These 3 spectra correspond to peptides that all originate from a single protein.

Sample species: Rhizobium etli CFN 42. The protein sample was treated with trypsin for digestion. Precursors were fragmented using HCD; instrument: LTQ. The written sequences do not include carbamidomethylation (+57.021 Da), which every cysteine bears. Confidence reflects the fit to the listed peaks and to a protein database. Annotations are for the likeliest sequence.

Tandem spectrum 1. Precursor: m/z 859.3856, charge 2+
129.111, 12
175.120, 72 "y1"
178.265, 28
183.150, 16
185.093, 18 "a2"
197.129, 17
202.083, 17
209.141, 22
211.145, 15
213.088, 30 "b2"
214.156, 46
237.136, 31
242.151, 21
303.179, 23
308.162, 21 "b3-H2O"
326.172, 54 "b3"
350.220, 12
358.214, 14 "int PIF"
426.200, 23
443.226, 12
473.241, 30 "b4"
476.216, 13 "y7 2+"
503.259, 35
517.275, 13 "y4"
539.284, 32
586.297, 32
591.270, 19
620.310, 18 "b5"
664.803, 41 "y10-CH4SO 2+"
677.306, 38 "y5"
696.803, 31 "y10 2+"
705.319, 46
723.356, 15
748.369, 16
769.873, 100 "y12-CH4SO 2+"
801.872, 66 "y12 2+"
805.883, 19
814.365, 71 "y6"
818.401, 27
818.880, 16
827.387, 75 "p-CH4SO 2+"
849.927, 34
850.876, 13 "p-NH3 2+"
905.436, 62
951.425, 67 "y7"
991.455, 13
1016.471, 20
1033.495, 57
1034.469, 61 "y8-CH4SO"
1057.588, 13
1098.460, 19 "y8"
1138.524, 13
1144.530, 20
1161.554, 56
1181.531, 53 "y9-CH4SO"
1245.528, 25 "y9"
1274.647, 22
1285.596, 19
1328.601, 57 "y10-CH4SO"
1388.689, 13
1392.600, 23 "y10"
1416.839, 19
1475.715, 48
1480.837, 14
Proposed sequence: DPIFFM[Oxidation]HHCNIDR
Confidence in the match: confident, 99%

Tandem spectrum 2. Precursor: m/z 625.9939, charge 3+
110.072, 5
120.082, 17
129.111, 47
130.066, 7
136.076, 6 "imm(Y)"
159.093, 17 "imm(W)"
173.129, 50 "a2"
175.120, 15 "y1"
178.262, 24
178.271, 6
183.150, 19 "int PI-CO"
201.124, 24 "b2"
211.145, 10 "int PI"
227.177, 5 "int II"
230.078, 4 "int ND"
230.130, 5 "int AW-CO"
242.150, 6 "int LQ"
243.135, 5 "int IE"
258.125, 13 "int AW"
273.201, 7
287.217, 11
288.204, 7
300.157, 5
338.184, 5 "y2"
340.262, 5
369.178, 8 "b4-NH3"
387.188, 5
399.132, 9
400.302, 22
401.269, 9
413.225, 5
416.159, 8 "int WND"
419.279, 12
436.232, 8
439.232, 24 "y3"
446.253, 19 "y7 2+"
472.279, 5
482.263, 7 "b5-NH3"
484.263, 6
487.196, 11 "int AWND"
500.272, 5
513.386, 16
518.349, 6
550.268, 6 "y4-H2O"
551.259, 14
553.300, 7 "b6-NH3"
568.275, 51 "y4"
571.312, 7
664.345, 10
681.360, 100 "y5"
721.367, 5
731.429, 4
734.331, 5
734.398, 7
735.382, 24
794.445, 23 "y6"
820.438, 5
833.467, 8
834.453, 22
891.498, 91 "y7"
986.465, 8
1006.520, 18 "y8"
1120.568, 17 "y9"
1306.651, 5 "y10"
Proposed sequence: SLQGLAWNDPIIETYR
Confidence in the match: confident, 99%

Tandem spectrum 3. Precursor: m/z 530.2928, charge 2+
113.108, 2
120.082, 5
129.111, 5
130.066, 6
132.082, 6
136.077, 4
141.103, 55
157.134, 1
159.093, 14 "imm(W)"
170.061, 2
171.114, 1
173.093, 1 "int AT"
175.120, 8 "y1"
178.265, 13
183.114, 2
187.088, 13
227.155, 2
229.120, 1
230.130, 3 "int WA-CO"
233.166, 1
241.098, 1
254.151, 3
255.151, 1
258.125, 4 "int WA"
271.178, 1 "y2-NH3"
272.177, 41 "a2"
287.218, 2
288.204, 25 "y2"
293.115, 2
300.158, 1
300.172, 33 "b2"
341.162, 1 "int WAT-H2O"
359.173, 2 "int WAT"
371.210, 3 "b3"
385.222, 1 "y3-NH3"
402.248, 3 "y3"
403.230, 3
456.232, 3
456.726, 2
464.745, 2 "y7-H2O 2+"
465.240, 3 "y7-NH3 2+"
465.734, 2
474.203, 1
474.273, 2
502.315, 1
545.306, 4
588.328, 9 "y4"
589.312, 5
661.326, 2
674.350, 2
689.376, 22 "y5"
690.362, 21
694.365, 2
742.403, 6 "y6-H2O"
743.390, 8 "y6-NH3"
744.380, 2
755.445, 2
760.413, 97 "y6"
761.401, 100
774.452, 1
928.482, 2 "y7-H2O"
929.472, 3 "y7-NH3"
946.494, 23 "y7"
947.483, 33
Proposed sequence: IWATWNLR
Confidence in the match: confident, 99%

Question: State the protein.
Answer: Monophenol monooxygenase protein (RHE_PD00076, Q8KIL0).

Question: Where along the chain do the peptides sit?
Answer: SLQGLAWNDPIIETYR (147-162), DPIFFMHHCNIDR (341-353), IWATWNLR (354-361).

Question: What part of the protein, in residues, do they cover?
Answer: 37 out of 609 residues (6%).